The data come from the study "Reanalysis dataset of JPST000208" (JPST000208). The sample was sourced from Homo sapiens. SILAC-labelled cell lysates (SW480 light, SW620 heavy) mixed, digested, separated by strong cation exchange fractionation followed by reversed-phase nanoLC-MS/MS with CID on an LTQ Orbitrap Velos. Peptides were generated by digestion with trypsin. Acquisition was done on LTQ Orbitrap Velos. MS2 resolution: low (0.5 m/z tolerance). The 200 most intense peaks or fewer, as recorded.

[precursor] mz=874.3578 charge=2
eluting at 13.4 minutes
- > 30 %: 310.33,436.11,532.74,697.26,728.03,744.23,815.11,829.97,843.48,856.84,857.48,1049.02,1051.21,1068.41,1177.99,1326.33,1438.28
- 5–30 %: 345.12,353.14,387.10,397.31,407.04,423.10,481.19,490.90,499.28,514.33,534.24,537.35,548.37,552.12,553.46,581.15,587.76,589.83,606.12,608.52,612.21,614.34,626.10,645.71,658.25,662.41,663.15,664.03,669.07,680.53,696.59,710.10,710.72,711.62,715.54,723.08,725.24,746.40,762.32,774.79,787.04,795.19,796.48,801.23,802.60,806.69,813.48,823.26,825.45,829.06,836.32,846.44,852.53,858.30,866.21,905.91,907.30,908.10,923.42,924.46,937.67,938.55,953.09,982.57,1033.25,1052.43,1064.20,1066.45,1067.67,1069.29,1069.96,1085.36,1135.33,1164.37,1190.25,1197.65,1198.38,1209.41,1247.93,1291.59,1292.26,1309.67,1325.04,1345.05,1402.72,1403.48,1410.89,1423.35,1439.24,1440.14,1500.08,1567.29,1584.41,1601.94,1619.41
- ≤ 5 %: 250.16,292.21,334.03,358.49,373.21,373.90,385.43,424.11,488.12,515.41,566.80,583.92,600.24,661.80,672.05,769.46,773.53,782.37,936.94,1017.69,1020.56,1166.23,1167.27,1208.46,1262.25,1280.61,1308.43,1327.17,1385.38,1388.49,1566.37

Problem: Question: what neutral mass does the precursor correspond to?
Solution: Taking the proton mass 1.00728 off the m/z and then multiplying by 2 gives 1746.701 Da.

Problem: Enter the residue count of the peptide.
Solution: 13 amino acid residues.

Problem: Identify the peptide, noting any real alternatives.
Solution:
* TC[Carbamidomethyl]C[Carbamidomethyl]C[Carbamidomethyl]DKQDQELYK | 99%

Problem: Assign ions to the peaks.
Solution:
310.33: y(2)
423.10: y(3)
552.12: y(4)
680.53: y(5)
923.42: y(7)
583.92: y(9)(2+)
1326.33: y(10)
664.03: y(10)(2+)
744.23: y(11)(2+)
697.26: b(5)
825.45: b(6)
1068.41: b(8)
292.21: y(2)-18
662.41: y(5)-18
1309.67: y(10)-17
1308.43: b(10)-17
424.11: y(3) M+1
924.46: y(7) M+1
1069.29: b(8) M+1
1327.17: y(10) M+1

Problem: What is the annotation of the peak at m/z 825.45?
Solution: m/z 825.45, ion b(6), the first 6 residues (TCCCDK), charge 1+.